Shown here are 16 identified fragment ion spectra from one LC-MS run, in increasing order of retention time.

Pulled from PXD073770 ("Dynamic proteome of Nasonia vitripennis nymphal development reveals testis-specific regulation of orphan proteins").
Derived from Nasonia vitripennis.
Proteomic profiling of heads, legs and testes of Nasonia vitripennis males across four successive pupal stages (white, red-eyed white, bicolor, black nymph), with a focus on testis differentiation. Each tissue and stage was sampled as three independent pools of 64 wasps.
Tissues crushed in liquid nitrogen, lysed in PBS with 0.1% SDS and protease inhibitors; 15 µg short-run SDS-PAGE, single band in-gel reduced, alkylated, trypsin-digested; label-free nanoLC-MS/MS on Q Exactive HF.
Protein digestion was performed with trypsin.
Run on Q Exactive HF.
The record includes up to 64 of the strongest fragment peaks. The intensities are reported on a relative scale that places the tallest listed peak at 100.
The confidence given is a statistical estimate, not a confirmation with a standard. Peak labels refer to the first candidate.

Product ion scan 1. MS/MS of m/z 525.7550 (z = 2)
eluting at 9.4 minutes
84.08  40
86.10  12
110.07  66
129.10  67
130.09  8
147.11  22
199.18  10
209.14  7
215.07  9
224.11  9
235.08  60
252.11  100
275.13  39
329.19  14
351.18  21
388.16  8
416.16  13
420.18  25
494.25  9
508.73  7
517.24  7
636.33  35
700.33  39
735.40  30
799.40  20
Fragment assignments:
* 147.11 = y1
* 700.33 = y6
* 799.40 = y7
* 252.11 = b2
* 351.18 = b3
* 129.10 = y1-H2O
* 130.09 = y1-NH3
* 636.33 = y6-CH4SO
* 235.08 = b2-NH3
* 224.11 = a2
* 517.24 = precursor-NH3^2
* 84.08 = K-NH3 immonium
* 110.07 = H immonium
ID: NHVAYTM(+15.99)AK
Assignment confidence: 90%

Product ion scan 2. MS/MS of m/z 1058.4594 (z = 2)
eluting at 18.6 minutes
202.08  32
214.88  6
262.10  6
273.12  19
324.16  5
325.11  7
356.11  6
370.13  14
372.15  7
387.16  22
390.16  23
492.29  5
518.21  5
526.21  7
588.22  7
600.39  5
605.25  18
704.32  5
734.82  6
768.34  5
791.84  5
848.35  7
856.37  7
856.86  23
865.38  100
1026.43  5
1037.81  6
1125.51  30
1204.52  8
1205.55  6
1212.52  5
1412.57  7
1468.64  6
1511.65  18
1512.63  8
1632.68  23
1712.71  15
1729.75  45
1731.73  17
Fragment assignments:
* 262.10 = y2
* 390.16 = y3
* 518.21 = y4
* 605.25 = y5
* 704.32 = y6
* 768.34 = y13^2
* 1632.68 = y14
* 1729.75 = y15
* 865.38 = y15^2
* 202.08 = b2
* 273.12 = b3
* 387.16 = b4
* 1026.43 = b10
* 1412.57 = b13
* 1511.65 = b14
* 372.15 = y3-H2O
* 588.22 = y5-NH3
* 1712.71 = y15-NH3
* 856.37 = y15-H2O^2
* 856.86 = y15-NH3^2
* 370.13 = b4-NH3
* 324.16 = internal-PPE
* 526.21 = internal-PPESD
ID: SNANPPESDNKEEVSQQNE
Assignment confidence: 99%

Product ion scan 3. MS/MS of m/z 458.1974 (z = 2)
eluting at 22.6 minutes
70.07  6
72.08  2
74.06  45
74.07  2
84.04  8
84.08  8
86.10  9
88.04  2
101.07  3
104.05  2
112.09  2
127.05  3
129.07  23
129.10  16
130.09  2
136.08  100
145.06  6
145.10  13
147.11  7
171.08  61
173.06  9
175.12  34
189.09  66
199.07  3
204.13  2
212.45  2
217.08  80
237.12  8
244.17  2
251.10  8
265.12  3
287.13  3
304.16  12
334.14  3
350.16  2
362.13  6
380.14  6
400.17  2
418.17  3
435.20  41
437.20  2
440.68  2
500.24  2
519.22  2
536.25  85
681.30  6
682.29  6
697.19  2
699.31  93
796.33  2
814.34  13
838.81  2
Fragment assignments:
* 175.12 = y1
* 304.16 = y2
* 435.20 = y3
* 536.25 = y4
* 699.31 = y5
* 350.16 = y5^2
* 814.34 = y6
* 217.08 = b2
* 380.14 = b3
* 287.13 = y2-NH3
* 418.17 = y3-NH3
* 519.22 = y4-NH3
* 681.30 = y5-H2O
* 682.29 = y5-NH3
* 796.33 = y6-H2O
* 199.07 = b2-H2O
* 362.13 = b3-H2O
* 74.06 = a1
* 189.09 = a2
* 237.12 = internal-YT-CO
* 265.12 = internal-YT
* 84.04 = E-H2O immonium
* 88.04 = D immonium
* 104.05 = M immonium
* 112.09 = R-NH3 immonium
* 136.08 = Y immonium
ID: TDYTMER
Assignment confidence: 99%

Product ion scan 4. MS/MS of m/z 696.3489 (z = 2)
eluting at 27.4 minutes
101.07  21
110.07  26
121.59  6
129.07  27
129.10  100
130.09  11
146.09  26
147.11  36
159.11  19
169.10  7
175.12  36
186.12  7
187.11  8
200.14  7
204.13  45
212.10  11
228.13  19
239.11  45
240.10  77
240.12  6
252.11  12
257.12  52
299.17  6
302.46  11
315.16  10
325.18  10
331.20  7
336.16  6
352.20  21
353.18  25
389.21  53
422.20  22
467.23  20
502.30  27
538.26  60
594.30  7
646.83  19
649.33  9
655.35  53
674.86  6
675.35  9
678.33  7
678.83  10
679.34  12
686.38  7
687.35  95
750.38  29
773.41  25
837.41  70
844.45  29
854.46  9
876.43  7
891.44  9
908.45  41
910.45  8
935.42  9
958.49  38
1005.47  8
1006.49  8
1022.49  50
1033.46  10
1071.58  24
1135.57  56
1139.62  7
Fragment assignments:
* 147.11 = y1
* 204.13 = y2
* 389.21 = y4
* 502.30 = y5
* 649.33 = y6
* 750.38 = y7
* 837.41 = y8
* 908.45 = y9
* 1022.49 = y10
* 1135.57 = y11
* 257.12 = b2
* 129.10 = y1-H2O
* 130.09 = y1-NH3
* 186.12 = y2-H2O
* 187.11 = y2-NH3
* 315.16 = y3-NH3
* 686.38 = y7-CH4SO
* 844.45 = y9-CH4SO
* 958.49 = y10-CH4SO
* 1005.47 = y10-NH3
* 1071.58 = y11-CH4SO
* 239.11 = b2-H2O
* 240.10 = b2-NH3
* 352.20 = b3-H2O
* 353.18 = b3-NH3
* 467.23 = b4-NH3
* 538.26 = b5-NH3
* 101.07 = a1
* 687.35 = precursor-H2O^2
* 200.14 = internal-LN-CO
* 228.13 = internal-LN
* 299.17 = internal-LNA
ID: QQLNASTM(+15.99)LGQGK
Assignment confidence: 99%

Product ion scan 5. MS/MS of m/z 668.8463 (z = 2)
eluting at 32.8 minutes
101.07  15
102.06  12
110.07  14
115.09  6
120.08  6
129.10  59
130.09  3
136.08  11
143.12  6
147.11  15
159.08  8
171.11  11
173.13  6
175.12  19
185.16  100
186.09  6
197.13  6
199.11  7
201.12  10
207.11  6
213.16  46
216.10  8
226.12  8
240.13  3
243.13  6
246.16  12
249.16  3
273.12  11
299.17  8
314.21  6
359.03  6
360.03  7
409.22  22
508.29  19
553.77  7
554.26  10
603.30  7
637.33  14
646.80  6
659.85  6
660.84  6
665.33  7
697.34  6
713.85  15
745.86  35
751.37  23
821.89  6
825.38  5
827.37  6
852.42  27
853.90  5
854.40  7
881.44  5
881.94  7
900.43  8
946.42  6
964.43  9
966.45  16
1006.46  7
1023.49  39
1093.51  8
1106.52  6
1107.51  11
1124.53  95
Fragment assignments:
* 175.12 = y1
* 246.16 = y2
* 409.22 = y3
* 508.29 = y4
* 637.33 = y5
* 751.37 = y6
* 852.42 = y7
* 966.45 = y8
* 1023.49 = y9
* 1124.53 = y10
* 213.16 = b2
* 314.21 = b3
* 1006.46 = y9-NH3
* 1106.52 = y10-H2O
* 1107.51 = y10-NH3
* 553.77 = y10-H2O^2
* 603.30 = y11-H2O^2
* 185.16 = a2
* 659.85 = precursor-H2O^2
* 159.08 = internal-TG
* 173.13 = internal-VT-CO
* 201.12 = internal-VT
* 216.10 = internal-NT
* 273.12 = internal-TGN
* 102.06 = E immonium
* 136.08 = Y immonium
ID: LVTGNTNEVYAR
Assignment confidence: 99%

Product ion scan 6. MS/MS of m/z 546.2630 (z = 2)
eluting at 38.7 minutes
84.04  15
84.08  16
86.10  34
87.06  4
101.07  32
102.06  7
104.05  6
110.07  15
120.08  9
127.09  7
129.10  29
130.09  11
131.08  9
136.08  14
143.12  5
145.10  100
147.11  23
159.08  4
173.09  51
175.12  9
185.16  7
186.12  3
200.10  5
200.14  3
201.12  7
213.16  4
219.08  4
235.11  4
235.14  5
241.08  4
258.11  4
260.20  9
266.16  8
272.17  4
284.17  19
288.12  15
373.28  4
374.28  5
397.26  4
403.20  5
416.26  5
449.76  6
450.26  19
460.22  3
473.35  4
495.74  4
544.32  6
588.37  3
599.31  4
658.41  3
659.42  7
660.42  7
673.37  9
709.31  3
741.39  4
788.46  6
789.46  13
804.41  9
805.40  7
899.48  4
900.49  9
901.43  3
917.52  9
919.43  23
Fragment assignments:
* 147.11 = y1
* 284.17 = y2
* 397.26 = y3
* 544.32 = y4
* 673.37 = y5
* 804.41 = y6
* 919.43 = y7
* 460.22 = y7^2
* 495.74 = y8^2
* 173.09 = b2
* 288.12 = b3
* 129.10 = y1-H2O
* 130.09 = y1-NH3
* 266.16 = y2-H2O
* 901.43 = y7-H2O
* 145.10 = a2
* 84.04 = E-H2O immonium
* 84.08 = K-NH3 immonium
* 86.10 = L/I immonium
* 102.06 = E immonium
* 104.05 = M immonium
* 110.07 = H immonium
* 120.08 = F immonium
ID: TADMEFLHK
Assignment confidence: 99%

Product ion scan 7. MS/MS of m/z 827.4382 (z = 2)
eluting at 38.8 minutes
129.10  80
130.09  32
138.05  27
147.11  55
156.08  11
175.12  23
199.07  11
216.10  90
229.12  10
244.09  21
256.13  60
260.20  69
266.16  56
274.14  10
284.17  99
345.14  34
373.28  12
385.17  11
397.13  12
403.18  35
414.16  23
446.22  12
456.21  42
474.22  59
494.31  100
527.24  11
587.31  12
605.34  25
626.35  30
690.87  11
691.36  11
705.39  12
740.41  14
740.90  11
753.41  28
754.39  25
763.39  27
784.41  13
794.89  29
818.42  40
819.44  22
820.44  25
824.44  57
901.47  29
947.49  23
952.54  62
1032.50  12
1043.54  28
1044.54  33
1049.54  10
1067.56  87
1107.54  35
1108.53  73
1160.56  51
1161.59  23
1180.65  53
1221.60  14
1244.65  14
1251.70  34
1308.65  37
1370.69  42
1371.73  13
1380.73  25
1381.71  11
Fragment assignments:
* 147.11 = y1
* 284.17 = y2
* 494.31 = y4
* 753.41 = y6
* 824.44 = y7
* 952.54 = y8
* 1067.56 = y9
* 1180.65 = y10
* 1251.70 = y11
* 626.35 = y11^2
* 1380.73 = y12
* 690.87 = y12^2
* 740.41 = y13^2
* 274.14 = b3
* 403.18 = b4
* 474.22 = b5
* 587.31 = b6
* 901.47 = b9
* 1032.50 = b10
* 1160.56 = b11
* 1370.69 = b13
* 754.39 = b14^2
* 129.10 = y1-H2O
* 130.09 = y1-NH3
* 266.16 = y2-H2O
* 605.34 = y5-NH3
* 1049.54 = y9-H2O
* 256.13 = b3-H2O
* 385.17 = b4-H2O
* 456.21 = b5-H2O
* 446.22 = a5
* 818.42 = precursor-H2O^2
* 229.12 = internal-VE
* 691.36 = y12^2 isotope
ID: SSVEAIDKAMQPIHK
Assignment confidence: 99%
Probably co-isolated: TNESLC(+57.02)QNNM(+15.99)AILK [z=2] - b2 216.10, y2 260.20, b3 345.14, y3 373.28, y6 705.39, y7 819.44, y8 947.49

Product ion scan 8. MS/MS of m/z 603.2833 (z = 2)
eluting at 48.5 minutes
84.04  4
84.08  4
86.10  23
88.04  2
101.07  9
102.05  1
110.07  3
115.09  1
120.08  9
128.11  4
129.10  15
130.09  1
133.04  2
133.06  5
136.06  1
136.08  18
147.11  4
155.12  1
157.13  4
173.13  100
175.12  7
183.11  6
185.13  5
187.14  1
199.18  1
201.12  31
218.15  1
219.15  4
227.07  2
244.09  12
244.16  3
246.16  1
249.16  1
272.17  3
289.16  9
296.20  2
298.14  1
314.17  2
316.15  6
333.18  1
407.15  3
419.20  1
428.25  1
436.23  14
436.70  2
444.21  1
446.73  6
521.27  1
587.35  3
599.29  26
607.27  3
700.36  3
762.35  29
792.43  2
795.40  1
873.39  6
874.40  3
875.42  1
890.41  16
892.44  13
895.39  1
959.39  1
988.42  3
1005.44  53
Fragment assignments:
* 175.12 = y1
* 289.16 = y3
* 436.23 = y4
* 599.29 = y5
* 762.35 = y6
* 890.41 = y7
* 1005.44 = y8
* 201.12 = b2
* 316.15 = b3
* 444.21 = b4
* 607.27 = b5
* 419.20 = y4-NH3
* 873.39 = y7-NH3
* 988.42 = y8-NH3
* 183.11 = b2-H2O
* 298.14 = b3-H2O
* 173.13 = a2
* 244.09 = internal-DQ
* 407.15 = internal-DQY
* 84.04 = Q-NH3 immonium
* 88.04 = D immonium
* 101.07 = Q immonium
* 120.08 = F immonium
* 136.08 = Y immonium
ID: TVDQYYFGGR
Assignment confidence: 99%

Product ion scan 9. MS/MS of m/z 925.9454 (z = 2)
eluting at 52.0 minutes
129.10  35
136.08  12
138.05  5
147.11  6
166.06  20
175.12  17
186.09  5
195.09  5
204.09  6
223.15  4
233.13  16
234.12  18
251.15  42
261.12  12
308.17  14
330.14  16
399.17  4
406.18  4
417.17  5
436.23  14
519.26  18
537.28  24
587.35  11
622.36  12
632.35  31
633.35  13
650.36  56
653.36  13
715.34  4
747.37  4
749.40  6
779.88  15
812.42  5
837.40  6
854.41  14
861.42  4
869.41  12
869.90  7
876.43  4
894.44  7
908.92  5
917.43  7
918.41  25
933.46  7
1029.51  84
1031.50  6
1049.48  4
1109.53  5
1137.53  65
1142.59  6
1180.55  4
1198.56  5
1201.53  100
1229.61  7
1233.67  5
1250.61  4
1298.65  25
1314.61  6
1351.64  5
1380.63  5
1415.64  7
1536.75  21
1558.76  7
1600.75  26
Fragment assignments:
* 175.12 = y1
* 918.41 = y8
* 1201.53 = y11
* 1314.61 = y12
* 1600.75 = y15
* 869.41 = y16^2
* 251.15 = b2
* 308.17 = b3
* 436.23 = b4
* 537.28 = b5
* 650.36 = b6
* 406.18 = y3-NH3
* 854.41 = y8-CH4SO
* 1137.53 = y11-CH4SO
* 1250.61 = y12-CH4SO
* 1536.75 = y15-CH4SO
* 837.40 = y16-CH4SO^2
* 519.26 = b5-H2O
* 632.35 = b6-H2O
* 1029.51 = b11-H2O
* 223.15 = a2
* 622.36 = a6
* 917.43 = precursor-NH3^2
* 186.09 = internal-GQ
* 195.09 = internal-HG
ID: IHGQTIPADGGFFSM(+15.99)TR
Assignment confidence: 99%

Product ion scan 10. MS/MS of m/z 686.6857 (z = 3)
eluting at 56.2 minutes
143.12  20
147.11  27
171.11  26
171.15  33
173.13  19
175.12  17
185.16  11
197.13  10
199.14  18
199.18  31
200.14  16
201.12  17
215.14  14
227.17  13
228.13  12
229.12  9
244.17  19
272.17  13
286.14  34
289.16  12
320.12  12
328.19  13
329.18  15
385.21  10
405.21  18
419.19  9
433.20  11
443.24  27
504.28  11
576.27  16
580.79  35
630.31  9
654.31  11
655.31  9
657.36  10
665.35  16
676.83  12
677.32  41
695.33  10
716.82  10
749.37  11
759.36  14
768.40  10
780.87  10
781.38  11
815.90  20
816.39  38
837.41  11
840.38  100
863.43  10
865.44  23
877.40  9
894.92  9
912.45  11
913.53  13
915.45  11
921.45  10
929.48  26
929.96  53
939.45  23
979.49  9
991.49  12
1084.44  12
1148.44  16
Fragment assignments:
* 175.12 = y1
* 695.33 = y11^2
* 759.36 = y12^2
* 815.90 = y13^2
* 865.44 = y14^2
* 929.96 = y15^2
* 979.49 = y16^2
* 199.14 = b2
* 328.19 = b3
* 921.45 = y15-NH3^2
* 171.15 = a2
ID: VVEVLQDRLEC(+57.02)ANENLR with an M+1 precursor
Assignment confidence: 90%

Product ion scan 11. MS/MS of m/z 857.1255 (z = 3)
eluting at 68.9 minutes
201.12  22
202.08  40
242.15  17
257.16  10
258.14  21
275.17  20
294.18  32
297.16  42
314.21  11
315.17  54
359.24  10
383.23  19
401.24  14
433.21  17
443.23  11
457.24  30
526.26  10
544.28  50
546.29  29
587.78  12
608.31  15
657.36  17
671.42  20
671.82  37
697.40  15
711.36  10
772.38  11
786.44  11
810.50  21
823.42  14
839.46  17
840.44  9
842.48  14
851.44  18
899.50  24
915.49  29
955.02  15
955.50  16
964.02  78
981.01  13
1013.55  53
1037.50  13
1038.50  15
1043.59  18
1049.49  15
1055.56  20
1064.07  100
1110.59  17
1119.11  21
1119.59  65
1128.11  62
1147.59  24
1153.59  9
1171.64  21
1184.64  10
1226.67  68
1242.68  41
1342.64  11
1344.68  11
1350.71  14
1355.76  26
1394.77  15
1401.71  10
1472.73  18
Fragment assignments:
* 359.24 = y3
* 671.42 = y6
* 786.44 = y7
* 915.49 = y8
* 1043.59 = y9
* 1171.64 = y10
* 1242.68 = y11
* 1355.76 = y12
* 842.48 = y15^2
* 899.50 = y16^2
* 964.02 = y17^2
* 1013.55 = y18^2
* 1064.07 = y19^2
* 1128.11 = y20^2
* 1184.64 = y21^2
* 202.08 = b2
* 315.17 = b3
* 443.23 = b4
* 544.28 = b5
* 772.38 = b7
* 955.02 = y17-H2O^2
* 955.50 = y17-NH3^2
* 1055.56 = y19-NH3^2
* 1119.11 = y20-H2O^2
* 1119.59 = y20-NH3^2
* 297.16 = b3-H2O
* 526.26 = b5-H2O
* 851.44 = precursor-NH3^3
* 201.12 = internal-SI
* 242.15 = internal-IQ
* 257.16 = internal-QK
* 258.14 = internal-KE
* 457.24 = internal-AQKE
ID: NSIQTVENTNLLAQKEDQLAALR
Assignment confidence: 99%
Probably co-isolated: IKAGPVVDILGDEMTR [z=2] - y9 1049.49, y12 1344.68, y13 1401.71, y14 1472.73

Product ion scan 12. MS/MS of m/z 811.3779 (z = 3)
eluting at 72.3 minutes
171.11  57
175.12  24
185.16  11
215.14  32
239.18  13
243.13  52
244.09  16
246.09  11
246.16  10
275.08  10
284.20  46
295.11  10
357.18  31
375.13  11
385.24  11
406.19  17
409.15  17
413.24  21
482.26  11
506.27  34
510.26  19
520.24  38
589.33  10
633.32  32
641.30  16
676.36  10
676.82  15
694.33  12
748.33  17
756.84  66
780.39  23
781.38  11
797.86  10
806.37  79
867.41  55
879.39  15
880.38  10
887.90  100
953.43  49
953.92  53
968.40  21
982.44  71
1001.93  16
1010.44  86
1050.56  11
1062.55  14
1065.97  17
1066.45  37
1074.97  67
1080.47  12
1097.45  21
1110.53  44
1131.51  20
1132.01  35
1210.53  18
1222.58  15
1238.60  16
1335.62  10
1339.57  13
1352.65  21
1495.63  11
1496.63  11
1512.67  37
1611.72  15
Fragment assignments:
* 175.12 = y1
* 246.16 = y2
* 406.19 = y3
* 520.24 = y4
* 633.32 = y5
* 780.39 = y6
* 867.41 = y7
* 982.44 = y8
* 1110.53 = y9
* 1238.60 = y10
* 676.82 = y11^2
* 1512.67 = y12
* 756.84 = y12^2
* 1611.72 = y13
* 806.37 = y13^2
* 887.90 = y14^2
* 953.43 = y15^2
* 1010.44 = y16^2
* 1074.97 = y17^2
* 1131.51 = y18^2
* 171.11 = b2
* 284.20 = b3
* 413.24 = b4
* 1495.63 = y12-NH3
* 748.33 = y12-NH3^2
* 797.86 = y13-NH3^2
* 879.39 = y14-NH3^2
* 1001.93 = y16-NH3^2
* 1065.97 = y17-H2O^2
* 1066.45 = y17-NH3^2
* 641.30 = b6-NH3
* 385.24 = a4
* 215.14 = internal-LE-CO
* 243.13 = internal-LE
* 244.09 = internal-EN
* 246.09 = internal-NM
* 275.08 = internal-C(+57.02)N
* 295.11 = internal-MY
* 357.18 = internal-LEN
* 375.13 = internal-ENM
* 409.15 = internal-NMY
* 1132.01 = y18^2 isotope
* 1496.63 = y12-NH3 isotope
ID: GLLENMYVC(+57.02)NQKDSFLNC(+57.02)AR
Assignment confidence: 99%

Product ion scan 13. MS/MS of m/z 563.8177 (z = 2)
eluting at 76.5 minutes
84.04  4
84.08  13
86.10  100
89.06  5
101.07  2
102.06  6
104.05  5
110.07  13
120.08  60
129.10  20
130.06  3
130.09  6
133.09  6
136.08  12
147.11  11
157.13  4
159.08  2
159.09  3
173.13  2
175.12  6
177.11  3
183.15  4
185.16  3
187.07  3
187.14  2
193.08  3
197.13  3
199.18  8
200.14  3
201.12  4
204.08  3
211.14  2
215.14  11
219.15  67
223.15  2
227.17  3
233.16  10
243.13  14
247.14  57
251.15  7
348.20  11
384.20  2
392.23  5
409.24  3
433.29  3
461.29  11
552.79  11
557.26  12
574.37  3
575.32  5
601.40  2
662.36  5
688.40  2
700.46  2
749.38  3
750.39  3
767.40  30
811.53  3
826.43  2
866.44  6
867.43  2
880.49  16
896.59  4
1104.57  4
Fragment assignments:
* 193.08 = y2
* 557.26 = y5
* 767.40 = y7
* 384.20 = y7^2
* 880.49 = y8
* 247.14 = b2
* 219.15 = a2
* 183.15 = internal-IP-CO
* 211.14 = internal-IP
* 223.15 = internal-LH-CO
* 251.15 = internal-LH
* 348.20 = internal-PLH
* 461.29 = internal-IPLH
* 575.32 = internal-PLHLN
* 662.36 = internal-PLHLNS
* 86.10 = L/I immonium
* 110.07 = H immonium
* 120.08 = F immonium
ID: FVIPLHLNSS
Assignment confidence: 90%

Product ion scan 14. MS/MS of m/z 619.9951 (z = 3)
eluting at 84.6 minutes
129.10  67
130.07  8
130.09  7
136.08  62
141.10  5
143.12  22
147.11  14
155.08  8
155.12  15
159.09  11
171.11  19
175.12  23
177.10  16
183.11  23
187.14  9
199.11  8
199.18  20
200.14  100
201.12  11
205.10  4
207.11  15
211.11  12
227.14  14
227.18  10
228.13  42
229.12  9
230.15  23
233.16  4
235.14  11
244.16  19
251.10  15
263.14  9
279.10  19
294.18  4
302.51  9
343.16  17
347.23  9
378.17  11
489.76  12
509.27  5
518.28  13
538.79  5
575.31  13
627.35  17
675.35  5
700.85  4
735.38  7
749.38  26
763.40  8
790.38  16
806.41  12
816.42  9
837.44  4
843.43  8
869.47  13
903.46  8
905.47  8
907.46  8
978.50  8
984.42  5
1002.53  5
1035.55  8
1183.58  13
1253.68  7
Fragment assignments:
* 347.23 = y3
* 869.47 = y8
* 1253.68 = y12
* 627.35 = y12^2
* 228.13 = b2
* 343.16 = b3
* 201.12 = y2-H2O
* 211.11 = b2-NH3
* 200.14 = a2
* 378.17 = internal-DYV
* 136.08 = Y immonium
ID: NLDYVAEAIHNAVTKLS
Assignment confidence: 90%

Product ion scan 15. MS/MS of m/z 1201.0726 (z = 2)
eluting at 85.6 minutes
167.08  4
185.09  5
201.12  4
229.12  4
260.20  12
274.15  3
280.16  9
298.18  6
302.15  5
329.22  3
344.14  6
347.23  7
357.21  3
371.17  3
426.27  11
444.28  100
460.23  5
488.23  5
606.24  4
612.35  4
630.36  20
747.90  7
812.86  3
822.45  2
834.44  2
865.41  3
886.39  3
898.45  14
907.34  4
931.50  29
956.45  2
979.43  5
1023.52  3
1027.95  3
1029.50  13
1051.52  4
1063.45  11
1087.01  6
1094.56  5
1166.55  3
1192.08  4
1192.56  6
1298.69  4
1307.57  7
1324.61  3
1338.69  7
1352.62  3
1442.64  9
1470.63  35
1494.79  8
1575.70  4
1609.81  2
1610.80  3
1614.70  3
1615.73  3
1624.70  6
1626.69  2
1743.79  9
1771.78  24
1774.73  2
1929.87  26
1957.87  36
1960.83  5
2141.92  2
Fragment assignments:
* 260.20 = y2
* 347.23 = y3
* 444.28 = y4
* 630.36 = y5
* 834.44 = y7
* 931.50 = y8
* 1094.56 = y9
* 1338.69 = y11
* 1494.79 = y12
* 747.90 = y12^2
* 1609.81 = y13
* 898.45 = y14^2
* 1029.50 = y16^2
* 1087.01 = y17^2
* 229.12 = b2
* 344.14 = b3
* 606.24 = b5
* 907.34 = b7
* 1063.45 = b8
* 1307.57 = b10
* 1470.63 = b11
* 1624.70 = b13
* 812.86 = b13^2
* 1771.78 = b14
* 886.39 = b14^2
* 1957.87 = b15
* 979.43 = b15^2
* 1027.95 = b16^2
* 2141.92 = b17
* 329.22 = y3-H2O
* 426.27 = y4-H2O
* 612.35 = y5-H2O
* 201.12 = a2
* 1442.64 = a11
* 1743.79 = a14
* 1929.87 = a15
* 1192.56 = precursor-NH3^2
* 167.08 = internal-PS-H2O
* 185.09 = internal-PS
* 280.16 = internal-PSL-H2O
* 298.18 = internal-PSL
* 302.15 = internal-PGF
* 371.17 = internal-WPS
* 488.23 = internal-PGFW
ID: VEDFDWDRPFYPGFWPSLK
Assignment confidence: 99%

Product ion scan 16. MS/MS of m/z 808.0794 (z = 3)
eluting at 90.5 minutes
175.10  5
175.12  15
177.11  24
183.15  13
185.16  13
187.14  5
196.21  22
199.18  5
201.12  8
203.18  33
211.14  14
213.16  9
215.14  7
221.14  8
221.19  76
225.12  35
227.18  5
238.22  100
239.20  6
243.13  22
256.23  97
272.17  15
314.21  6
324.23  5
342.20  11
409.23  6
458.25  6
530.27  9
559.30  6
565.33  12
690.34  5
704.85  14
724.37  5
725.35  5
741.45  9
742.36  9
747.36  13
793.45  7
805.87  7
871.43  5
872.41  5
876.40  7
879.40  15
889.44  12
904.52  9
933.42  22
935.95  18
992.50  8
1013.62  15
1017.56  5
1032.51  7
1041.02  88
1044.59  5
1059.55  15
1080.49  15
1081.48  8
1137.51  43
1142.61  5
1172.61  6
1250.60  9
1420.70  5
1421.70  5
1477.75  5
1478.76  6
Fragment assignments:
* 175.12 = y1
* 272.17 = y2
* 458.25 = y3
* 559.30 = y4
* 690.34 = y5
* 747.36 = y6
* 876.40 = y7
* 933.42 = y8
* 1080.49 = y9
* 1137.51 = y10
* 1250.60 = y11
* 1420.70 = y13
* 742.36 = b7
* 889.44 = b8
* 1059.55 = b10
* 724.37 = b7-H2O
* 725.35 = b7-NH3
* 871.43 = b8-H2O
* 872.41 = b8-NH3
* 1421.70 = y13 isotope
ID: QQGITDVFIGLIGFGEGMTWPR
Assignment confidence: 99%